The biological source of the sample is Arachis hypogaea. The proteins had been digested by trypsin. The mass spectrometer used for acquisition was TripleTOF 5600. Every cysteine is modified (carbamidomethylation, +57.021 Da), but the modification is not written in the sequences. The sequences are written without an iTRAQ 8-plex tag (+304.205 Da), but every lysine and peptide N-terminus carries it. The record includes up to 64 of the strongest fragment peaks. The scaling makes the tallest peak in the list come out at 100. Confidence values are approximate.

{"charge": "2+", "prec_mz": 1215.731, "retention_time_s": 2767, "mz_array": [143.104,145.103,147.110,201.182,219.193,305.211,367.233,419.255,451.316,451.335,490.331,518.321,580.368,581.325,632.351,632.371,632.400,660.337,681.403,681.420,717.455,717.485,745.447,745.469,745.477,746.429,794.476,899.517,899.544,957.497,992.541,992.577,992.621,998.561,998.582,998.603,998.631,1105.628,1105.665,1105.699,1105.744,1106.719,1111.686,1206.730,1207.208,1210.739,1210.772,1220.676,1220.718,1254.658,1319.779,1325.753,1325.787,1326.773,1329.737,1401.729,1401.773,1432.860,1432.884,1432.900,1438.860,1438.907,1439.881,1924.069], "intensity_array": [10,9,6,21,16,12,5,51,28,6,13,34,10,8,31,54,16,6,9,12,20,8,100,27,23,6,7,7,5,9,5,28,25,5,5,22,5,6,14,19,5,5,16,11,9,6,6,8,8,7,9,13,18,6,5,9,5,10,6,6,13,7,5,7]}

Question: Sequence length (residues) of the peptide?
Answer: Peptide length = 17 residues.

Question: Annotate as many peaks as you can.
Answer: y1 +K (451.316), y2 +E (580.368), y3 +T (681.403), y6 +PTL (992.577), y7 +L (1105.665), y8 +D (1220.718), y9 +V (1319.779), y10 +I (1432.860), b1 +N (419.255), b2 +V (518.321), b3 +N (632.371), b4 +L (745.447), b6 +PG (899.517), b7 +V (998.603), b8 +I (1111.686), b9 +V (1210.739), b10 +D (1325.787), b11 +L (1438.860), a2 (490.331), a4 (717.455), precursor-H2O(2+) (1206.730), precursor-NH3(2+) (1207.208), LPGV internal (367.233), PGVIVD internal (581.325), intact tag (305.211)

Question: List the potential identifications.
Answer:
1) NVNLPGVIVDLPTLTEK (0.99)